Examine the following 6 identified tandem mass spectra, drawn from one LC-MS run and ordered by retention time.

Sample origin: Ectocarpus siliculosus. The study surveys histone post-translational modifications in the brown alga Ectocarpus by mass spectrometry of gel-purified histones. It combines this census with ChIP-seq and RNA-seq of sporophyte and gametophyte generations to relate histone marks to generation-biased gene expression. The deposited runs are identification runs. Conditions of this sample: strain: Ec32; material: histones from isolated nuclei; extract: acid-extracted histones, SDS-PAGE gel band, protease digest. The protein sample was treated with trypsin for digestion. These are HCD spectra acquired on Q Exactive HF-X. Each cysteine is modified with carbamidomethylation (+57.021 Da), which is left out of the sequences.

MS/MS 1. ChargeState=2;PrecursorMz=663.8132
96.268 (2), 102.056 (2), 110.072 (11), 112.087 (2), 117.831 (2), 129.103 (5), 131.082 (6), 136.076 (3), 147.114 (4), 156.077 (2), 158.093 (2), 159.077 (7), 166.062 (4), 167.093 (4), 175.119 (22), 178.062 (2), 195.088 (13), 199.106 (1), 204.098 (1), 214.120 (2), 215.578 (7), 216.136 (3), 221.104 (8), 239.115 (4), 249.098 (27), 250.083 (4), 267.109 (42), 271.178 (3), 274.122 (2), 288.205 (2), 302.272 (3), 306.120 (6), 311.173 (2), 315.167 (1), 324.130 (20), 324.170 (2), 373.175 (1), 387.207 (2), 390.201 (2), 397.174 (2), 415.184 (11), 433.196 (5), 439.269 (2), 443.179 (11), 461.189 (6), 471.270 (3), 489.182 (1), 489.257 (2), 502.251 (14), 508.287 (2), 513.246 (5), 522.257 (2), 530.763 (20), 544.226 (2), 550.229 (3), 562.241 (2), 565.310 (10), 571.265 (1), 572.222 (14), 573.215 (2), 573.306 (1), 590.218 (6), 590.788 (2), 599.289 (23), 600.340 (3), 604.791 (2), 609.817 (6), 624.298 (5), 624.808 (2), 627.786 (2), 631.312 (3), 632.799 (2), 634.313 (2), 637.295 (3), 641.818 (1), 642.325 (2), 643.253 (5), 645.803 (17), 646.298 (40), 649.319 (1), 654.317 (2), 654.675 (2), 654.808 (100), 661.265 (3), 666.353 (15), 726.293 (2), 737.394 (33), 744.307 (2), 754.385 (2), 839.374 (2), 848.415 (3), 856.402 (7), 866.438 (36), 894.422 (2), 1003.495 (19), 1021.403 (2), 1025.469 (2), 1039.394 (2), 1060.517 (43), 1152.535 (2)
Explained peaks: 175.119 [y1 +R], 288.205 [y2 +I], 508.287 [y4 +GY], 565.310 [y5 +G], 666.353 [y6 +T], 737.394 [y7 +A], 866.438 [y8 +E], 1003.495 [y9 +H], 502.251 [y9(2+)], 1060.517 [y10 +G], 530.763 [y10(2+)], 599.289 [y11(2+) +H], 267.109 [b2 +EH], 324.130 [b3 +G], 461.189 [b4 +H], 661.265 [b6 +EA], 158.093 [y1-17], 271.178 [y2-17], 249.098 [b2-18], 306.120 [b3-18], 443.179 [b4-18], 572.222 [b5-18], 643.253 [b6-18], 744.307 [b7-18], 1021.403 [b10-18], 102.056 [a1], 239.115 [a2], 433.196 [a4], 654.808 [precursor-18(2+)], 131.082 [int. TG-28], 159.077 [int. TG], 167.093 [int. HG-28], 195.088 [int. HG], 110.072 [imm. H], 112.087 [imm. R-17], 136.076 [imm. Y]
Peptide call: EHGHEATGGYIR
Confidence: very high
Alternatives: nothing close

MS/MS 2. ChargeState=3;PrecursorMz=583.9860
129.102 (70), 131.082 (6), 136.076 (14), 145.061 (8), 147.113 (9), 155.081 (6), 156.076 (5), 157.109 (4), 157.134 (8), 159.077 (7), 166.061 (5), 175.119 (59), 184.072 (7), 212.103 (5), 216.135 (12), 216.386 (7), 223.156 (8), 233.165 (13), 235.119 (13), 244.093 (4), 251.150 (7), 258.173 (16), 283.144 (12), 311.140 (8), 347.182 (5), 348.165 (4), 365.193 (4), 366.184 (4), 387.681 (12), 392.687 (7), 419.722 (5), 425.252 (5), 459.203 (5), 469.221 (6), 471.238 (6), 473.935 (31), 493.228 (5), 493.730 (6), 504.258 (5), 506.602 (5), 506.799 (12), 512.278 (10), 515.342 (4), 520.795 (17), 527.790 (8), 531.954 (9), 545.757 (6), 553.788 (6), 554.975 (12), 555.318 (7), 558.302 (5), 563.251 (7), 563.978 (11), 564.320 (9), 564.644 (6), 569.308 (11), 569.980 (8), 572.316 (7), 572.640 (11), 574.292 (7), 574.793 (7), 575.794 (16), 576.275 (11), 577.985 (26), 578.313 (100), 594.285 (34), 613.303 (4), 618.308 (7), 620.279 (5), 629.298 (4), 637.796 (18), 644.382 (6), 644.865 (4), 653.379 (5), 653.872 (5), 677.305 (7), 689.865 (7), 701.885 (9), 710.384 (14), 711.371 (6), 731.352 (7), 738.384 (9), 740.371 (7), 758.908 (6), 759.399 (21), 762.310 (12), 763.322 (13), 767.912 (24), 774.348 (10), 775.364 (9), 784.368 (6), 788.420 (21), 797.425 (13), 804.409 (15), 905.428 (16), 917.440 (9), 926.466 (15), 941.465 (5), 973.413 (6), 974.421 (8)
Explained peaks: 175.119 [y1 +R], 515.342 [y4 +ALR], 258.173 [y4(2+)], 644.382 [y5 +E], 506.799 [y9(2+)], 653.379 [y11(2+) +HR], 473.935 [y12(3+) +N], 767.912 [y13(2+) +D], 512.278 [y13(3+)], 554.975 [y14(3+) +K], 216.135 [b2 +SK], 504.258 [b9(2+)], 553.788 [b10(2+) +V], 618.308 [b11(2+) +E], 788.420 [b14(2+) +ALR], 157.109 [y1-18], 644.865 [y11-17(2+)], 701.885 [y12-17(2+)], 758.908 [y13-18(2+)], 759.399 [y13-17(2+)], 577.985 [precursor-18(3+)], 578.313 [precursor-17(3+)]
Peptide call: SKDNHRPTAVEALRR
Confidence: very high
Alternatives: nothing close

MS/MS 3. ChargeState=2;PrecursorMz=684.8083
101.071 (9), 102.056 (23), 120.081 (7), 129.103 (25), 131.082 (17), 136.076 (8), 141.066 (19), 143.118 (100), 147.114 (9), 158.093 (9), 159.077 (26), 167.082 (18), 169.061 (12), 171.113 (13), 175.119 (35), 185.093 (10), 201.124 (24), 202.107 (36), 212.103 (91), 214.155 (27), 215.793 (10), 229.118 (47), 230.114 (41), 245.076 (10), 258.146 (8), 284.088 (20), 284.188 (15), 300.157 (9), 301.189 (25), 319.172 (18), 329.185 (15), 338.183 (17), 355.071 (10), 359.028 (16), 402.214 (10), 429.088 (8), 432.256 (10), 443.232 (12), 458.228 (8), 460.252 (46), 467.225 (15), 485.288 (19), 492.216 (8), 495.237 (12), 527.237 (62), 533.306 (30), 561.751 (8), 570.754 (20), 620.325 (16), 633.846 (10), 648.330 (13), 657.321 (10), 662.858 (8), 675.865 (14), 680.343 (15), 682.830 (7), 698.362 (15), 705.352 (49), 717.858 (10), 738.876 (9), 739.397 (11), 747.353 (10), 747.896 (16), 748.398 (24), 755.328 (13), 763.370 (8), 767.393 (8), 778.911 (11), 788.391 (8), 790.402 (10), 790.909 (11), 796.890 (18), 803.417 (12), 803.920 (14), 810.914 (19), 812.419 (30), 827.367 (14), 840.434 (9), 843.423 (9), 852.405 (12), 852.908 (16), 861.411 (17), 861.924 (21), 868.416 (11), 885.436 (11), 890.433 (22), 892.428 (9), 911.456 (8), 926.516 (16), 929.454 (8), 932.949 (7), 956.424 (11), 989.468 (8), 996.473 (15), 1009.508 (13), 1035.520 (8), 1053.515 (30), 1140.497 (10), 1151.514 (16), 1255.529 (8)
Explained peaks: 175.119 [y1 +R], 338.183 [y2 +Y], 467.225 [y3 +E], 680.343 [y5 +NV], 827.367 [y6 +M(ox)], 956.424 [y7 +E], 527.237 [y8(2+) +P], 1140.497 [y9 +S], 570.754 [y9(2+)], 1255.529 [y10 +D], 229.118 [b2 +ID], 158.093 [y1-17], 763.370 [y6-64], 989.468 [y8-64], 495.237 [y8-64(2+)], 561.751 [y9-18(2+)], 201.124 [a2], 102.056 [imm. E], 136.076 [imm. Y]
Peptide call: IDSPEM(ox)NVEYR
Confidence: very high
Alternatives: nothing close

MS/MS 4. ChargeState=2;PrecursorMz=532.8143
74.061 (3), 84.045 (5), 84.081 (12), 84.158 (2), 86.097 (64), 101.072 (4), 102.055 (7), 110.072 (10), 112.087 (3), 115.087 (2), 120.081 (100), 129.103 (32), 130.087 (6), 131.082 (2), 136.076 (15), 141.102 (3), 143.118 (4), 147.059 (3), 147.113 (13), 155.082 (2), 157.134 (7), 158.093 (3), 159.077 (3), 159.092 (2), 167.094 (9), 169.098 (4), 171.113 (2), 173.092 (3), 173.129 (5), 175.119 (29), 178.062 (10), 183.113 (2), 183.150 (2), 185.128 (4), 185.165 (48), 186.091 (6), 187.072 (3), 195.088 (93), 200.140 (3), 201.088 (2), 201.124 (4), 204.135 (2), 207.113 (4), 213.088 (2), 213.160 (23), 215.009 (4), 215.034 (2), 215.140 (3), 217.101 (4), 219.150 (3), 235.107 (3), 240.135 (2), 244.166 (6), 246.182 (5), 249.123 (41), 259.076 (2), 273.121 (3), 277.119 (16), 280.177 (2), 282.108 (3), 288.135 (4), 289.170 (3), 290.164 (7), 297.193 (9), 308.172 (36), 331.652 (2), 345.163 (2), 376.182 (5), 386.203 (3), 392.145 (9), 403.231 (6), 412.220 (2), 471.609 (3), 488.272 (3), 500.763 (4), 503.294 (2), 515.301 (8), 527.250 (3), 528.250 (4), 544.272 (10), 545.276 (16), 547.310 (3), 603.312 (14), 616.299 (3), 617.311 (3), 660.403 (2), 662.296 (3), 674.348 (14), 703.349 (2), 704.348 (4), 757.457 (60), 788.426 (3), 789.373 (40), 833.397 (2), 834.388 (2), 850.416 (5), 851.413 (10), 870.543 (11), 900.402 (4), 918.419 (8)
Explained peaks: 175.119 [y1 +R], 660.403 [y6], 757.457 [y7 +P], 870.543 [y8 +L], 195.088 [b2 +GH], 308.172 [b3 +L], 158.093 [y1-17], 290.164 [b3-18], 167.094 [a2], 280.177 [a3], 74.061 [imm. T], 86.097 [imm. L/I], 110.072 [imm. H], 112.087 [imm. R-17]
Peptide call: GHLPLTSALR
Confidence: very high
Alternatives: nothing close

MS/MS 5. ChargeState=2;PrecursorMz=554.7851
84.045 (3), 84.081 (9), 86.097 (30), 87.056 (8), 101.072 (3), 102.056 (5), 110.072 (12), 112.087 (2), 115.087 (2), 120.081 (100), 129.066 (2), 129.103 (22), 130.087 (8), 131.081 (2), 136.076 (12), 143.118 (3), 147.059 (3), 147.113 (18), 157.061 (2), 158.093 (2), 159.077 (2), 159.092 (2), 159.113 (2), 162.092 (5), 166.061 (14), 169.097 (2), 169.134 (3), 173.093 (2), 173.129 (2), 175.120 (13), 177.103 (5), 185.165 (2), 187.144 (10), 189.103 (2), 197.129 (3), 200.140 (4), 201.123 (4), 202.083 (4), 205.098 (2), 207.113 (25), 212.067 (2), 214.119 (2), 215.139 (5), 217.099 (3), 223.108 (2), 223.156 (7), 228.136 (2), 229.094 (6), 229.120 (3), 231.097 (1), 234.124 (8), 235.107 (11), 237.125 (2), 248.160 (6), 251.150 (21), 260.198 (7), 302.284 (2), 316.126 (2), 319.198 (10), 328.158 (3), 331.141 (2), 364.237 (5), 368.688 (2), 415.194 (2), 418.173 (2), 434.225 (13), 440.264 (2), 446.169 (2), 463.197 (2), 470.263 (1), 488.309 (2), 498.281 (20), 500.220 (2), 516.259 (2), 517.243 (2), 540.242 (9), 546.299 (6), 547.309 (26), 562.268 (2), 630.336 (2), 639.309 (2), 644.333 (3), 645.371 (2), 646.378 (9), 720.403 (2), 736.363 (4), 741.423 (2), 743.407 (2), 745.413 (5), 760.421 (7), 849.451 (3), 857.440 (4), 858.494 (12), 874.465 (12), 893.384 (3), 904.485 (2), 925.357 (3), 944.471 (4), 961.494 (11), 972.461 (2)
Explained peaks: 147.113 [y1 +K], 248.160 [y2 +T], 319.198 [y3 +A], 434.225 [y4 +D], 547.309 [y5 +L], 646.378 [y6 +V], 760.421 [y7 +N], 874.465 [y8 +N], 961.494 [y9 +S], 235.107 [b2 +FS], 463.197 [b4 +NN], 562.268 [b5 +V], 129.103 [y1-18], 130.087 [y1-17], 857.440 [y8-17], 944.471 [y9-17], 217.099 [b2-18], 331.141 [b3-18], 446.169 [b4-17], 207.113 [a2], 173.093 [int. AT], 201.123 [int. LD-28], 202.083 [int. SN], 214.119 [int. NV], 229.094 [int. NN], 229.120 [int. LD], 316.126 [int. SNN], 415.194 [int. SNNV], 84.081 [imm. K-17], 86.097 [imm. L/I], 87.056 [imm. N], 120.081 [imm. F]
Peptide call: FSNNVLDATK
Confidence: very high
Alternatives: nothing close
Probable second peptide in the scan: IHLEQVELK/2 at m/z 554.82, with 251.150 [b2], 260.198 [y2], 364.237 [b3], 488.309 [y4], 720.403 [b6], 745.413 [y6], 849.451 [b7], 858.494 [y7]

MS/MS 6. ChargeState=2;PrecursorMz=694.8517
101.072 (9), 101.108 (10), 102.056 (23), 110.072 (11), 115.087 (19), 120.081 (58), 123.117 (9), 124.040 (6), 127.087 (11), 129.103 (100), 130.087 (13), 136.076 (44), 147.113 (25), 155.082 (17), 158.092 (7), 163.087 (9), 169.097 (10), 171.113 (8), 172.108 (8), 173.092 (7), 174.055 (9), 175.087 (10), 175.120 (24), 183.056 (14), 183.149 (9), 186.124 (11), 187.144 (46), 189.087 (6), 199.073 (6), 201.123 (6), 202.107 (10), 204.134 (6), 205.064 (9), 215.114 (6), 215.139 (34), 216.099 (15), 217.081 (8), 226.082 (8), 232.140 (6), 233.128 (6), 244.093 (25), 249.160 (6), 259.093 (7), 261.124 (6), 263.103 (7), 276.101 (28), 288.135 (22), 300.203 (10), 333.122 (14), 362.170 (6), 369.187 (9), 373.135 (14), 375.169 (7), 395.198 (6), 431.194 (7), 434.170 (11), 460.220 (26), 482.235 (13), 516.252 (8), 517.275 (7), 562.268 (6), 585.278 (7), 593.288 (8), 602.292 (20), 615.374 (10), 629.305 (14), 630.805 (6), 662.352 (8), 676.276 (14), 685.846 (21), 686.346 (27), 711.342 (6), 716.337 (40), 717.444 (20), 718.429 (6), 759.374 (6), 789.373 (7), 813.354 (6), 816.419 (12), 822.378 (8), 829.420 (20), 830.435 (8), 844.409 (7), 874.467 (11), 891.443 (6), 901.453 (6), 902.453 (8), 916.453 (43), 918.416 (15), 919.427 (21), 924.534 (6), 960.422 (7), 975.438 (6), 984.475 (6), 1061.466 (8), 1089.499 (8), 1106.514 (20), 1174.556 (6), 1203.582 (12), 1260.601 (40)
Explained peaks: 147.113 [y1 +K], 813.354 [y6], 960.422 [y7 +F], 1061.466 [y8 +T], 1174.556 [y9 +I], 215.139 [b2 +TI], 129.103 [y1-18], 130.087 [y1-17], 187.144 [a2], 685.846 [precursor-18(2+)], 101.072 [imm. Q], 101.108 [imm. K], 120.081 [imm. F], 136.076 [imm. Y], 686.346 [precursor-18(2+) 13C]
Peptide call: TIITFYNCTQK
Confidence: high
Alternatives: nothing close